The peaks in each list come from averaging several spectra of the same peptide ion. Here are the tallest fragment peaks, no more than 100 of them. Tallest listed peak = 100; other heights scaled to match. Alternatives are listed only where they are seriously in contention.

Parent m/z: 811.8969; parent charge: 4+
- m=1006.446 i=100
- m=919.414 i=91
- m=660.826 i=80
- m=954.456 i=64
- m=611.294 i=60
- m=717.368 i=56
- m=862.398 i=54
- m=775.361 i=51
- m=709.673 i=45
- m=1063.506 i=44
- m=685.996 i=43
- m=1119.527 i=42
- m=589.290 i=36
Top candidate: LTGHSHFVQDVVLSSDGQFALSGSWDGELR
Match confidence: strong, 90%
Mods: none
Intensity explained: 89%
Cleavages seen: 10 of 29
Identified fragments:
589.29: y5
611.29: b11²⁺
660.83: b12²⁺
717.37: b13²⁺
775.36: y6
862.40: y7
919.41: y8
954.46: b18²⁺
1006.45: y9
1063.51: b20²⁺
1119.53: y10

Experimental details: The specimen is from Zea mays. MS2 fragmentation method: CID.